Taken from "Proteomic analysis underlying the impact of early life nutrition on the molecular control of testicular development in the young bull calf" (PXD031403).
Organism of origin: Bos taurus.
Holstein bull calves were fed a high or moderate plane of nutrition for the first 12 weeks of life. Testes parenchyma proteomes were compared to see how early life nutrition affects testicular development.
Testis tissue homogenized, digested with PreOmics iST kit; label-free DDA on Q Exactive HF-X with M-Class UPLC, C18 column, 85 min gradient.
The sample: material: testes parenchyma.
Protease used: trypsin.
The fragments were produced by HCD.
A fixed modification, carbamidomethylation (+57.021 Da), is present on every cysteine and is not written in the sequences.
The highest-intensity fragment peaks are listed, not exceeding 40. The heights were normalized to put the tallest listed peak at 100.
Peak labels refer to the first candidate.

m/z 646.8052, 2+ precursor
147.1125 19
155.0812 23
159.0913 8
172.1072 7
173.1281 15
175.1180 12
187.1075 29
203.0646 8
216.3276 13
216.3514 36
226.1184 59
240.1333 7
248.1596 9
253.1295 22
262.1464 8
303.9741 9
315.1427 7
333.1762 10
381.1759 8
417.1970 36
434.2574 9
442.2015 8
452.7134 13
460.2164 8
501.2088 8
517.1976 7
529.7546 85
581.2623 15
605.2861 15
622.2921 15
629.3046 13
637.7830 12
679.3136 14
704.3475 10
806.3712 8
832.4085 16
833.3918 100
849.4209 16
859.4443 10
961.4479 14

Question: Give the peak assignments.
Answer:
  253.1295 y2
  622.2921 y6
  679.3136 y7
  833.3918 y9
  417.1970 y9²⁺
  452.7134 y10²⁺
  961.4479 y11
  529.7546 y12²⁺
  460.2164 b5
  442.2015 b5-H2O
  155.0812 internal PG
  226.1184 internal QP

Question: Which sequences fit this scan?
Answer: FSPGAPGGPGSQPH
Confidence: confident

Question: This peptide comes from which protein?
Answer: Zyxin (ZYX, F6PUM3), residues 321 to 334.

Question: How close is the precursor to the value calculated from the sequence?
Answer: The m/z should be 646.8046 in theory, so the error is +1.0 ppm.

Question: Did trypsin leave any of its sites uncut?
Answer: Zero missed sites.

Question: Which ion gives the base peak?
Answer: What appears at m/z 833.3918 is y9, namely the last 9 residues (PGGPGSQPH), charge 1+.